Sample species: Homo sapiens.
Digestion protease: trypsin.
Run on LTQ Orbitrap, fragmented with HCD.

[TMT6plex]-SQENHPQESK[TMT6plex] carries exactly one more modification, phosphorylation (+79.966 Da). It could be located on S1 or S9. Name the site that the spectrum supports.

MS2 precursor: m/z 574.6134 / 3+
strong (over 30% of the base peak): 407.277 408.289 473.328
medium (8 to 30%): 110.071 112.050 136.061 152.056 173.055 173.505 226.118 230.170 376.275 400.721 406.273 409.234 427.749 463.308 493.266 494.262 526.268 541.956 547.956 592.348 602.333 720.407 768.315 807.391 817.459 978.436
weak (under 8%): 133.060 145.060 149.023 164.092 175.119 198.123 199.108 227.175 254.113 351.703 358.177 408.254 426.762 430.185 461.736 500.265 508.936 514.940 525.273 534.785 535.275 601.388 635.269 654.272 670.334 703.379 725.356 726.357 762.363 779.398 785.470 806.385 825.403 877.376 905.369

With the modification on S1 there is a fit to y5++ at 409.234, y3 at 592.348 and y5 at 817.459; with it on S9 there is not. The modified residue is S1: [TMT6plex]-S[Phospho]QENHPQESK[TMT6plex].

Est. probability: 99%
Ion assignments: imm(H) 110.07; cleaved tag 230.17; y4-H2O++ 351.70; y1 376.28; y5-NH3++ 400.72; y5++ 409.23; y2 463.31; y7-NH3++ 526.27; y7++ 534.79; precursor-H3PO4+++ 541.96; y3 592.35; b3 654.27; b4-H3PO4 670.33; y4-NH3 703.38; y4 720.41; b4 768.32; b5-H3PO4 807.39; y5 817.46; a5 877.38; b5 905.37